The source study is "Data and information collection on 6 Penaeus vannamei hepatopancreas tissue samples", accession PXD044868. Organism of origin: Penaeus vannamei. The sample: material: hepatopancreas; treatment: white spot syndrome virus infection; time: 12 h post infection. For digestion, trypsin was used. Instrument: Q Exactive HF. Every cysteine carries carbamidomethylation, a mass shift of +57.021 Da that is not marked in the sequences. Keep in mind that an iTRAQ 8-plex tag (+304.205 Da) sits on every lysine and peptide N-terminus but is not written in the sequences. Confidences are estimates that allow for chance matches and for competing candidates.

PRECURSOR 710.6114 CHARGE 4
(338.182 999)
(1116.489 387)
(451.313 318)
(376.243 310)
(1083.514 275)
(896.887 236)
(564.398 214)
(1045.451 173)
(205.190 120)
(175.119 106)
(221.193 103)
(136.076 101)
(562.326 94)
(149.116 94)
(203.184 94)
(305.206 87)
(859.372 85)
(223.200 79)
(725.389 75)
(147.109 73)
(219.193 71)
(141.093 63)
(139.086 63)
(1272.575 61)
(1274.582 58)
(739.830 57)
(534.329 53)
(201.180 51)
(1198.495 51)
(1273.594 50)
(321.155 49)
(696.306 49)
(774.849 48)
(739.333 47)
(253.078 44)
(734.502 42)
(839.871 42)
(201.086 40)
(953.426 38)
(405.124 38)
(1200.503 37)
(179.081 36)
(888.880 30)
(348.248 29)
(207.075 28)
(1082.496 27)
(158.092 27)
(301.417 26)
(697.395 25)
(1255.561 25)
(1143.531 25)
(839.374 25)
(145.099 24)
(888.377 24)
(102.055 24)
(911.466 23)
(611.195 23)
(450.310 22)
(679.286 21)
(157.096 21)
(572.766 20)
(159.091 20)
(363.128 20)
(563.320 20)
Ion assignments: E immonium (102.06) | Y immonium (136.08) | W immonium (159.09) | y1 (451.31) | y2 (564.40) | y4 (734.50) | b9^2+ (739.33) | b9^2+ 13C (739.83) | b10^2+ (774.85) | b11^2+ (839.37) | b11^2+ 13C (839.87) | b12-17^2+ (888.38) | b12-17^2+ 13C (888.88) | b12^2+ (896.89) | b13^2+ (953.43) | b6 (1143.53)
Rank 1: WEEEHQYGNAEDIAEGIIK [0.99]
Mass error: -4.2 ppm
Share of listed intensity explained: 23%
Bond coverage: 9 of 18